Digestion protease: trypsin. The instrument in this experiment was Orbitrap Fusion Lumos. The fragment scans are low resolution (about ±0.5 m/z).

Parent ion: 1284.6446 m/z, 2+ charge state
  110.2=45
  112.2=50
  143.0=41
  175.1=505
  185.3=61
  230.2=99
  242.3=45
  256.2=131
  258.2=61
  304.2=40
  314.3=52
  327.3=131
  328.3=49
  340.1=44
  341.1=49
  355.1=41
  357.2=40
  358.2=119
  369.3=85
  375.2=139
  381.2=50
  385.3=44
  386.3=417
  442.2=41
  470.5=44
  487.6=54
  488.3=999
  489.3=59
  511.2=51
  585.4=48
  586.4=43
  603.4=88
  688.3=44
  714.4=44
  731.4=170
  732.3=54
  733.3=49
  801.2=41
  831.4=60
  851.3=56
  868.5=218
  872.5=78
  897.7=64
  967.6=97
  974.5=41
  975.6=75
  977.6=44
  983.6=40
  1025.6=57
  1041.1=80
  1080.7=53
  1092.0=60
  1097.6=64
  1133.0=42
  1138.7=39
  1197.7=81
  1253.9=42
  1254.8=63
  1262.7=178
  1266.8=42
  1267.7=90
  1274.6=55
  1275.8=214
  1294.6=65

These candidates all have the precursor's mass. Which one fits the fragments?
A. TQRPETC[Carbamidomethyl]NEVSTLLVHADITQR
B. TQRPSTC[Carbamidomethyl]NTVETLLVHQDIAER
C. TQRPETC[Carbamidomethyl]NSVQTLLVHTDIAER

B = TQRPSTC[Carbamidomethyl]NTVETLLVHQDIAER. The matched b and y ions number 6 for A, 23 for B and 14 for C.

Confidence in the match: 0.99
Interpreted peaks: imm H at 110.2; y1+ at 175.1; b2+ at 230.2; y2+ at 304.2; y3-H2O+ at 357.2; a3+ or y3-NH3+ at 358.2; b3-NH3+ at 369.3; y3+ at 375.2; b3+ at 386.3; y4+ at 488.3; y4+ isotope at 489.3; y5-H2O+ at 585.4; y5+ at 603.4; y6-NH3+ at 714.4; y6+ at 731.4; y6+ isotope at 732.3; b7+ at 831.4; y7+ at 868.5; y8+ at 967.6; b18++ at 1041.1; y9+ at 1080.7; y19++ at 1092.0; b21++ at 1197.7; b11+ at 1274.6; p-H2O++ at 1275.8